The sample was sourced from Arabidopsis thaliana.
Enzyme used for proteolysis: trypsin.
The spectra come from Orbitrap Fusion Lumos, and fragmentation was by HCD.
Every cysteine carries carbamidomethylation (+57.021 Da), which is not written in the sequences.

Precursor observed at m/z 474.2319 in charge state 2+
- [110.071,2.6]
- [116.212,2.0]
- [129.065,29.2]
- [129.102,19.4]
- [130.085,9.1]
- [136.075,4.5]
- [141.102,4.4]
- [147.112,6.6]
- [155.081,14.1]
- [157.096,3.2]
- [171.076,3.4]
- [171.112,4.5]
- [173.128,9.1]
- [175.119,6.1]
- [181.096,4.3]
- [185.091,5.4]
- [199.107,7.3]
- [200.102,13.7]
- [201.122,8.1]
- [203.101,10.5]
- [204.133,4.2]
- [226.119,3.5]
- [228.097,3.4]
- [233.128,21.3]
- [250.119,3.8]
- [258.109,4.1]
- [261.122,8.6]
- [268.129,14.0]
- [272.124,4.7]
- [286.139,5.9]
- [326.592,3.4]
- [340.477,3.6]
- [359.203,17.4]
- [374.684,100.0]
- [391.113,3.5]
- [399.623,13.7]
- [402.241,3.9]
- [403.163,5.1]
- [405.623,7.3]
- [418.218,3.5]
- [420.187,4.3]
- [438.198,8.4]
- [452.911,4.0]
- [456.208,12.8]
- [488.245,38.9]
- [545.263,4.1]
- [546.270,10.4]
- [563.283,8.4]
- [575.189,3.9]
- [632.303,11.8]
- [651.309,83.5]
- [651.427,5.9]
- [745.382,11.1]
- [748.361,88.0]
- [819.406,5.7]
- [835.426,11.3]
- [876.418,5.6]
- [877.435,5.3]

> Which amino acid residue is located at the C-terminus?
Serine, symbol S.

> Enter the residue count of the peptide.
Residue count: 9.

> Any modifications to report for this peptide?
No, nothing to report.

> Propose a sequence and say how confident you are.
AGAPYERPS
Confidence: very high, 99%
Other candidates: n/a

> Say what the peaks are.
203.101 → y2
359.203 → y3
488.245 → y4
651.309 → y5
748.361 → y6
374.684 → y6 2+
876.418 → y8
129.065 → b2
200.102 → b3
185.091 → y2-H2O
226.119 → internal-GAP
233.128 → internal-PY-CO
261.122 → internal-PY
546.270 → internal-PYER
136.075 → imm Y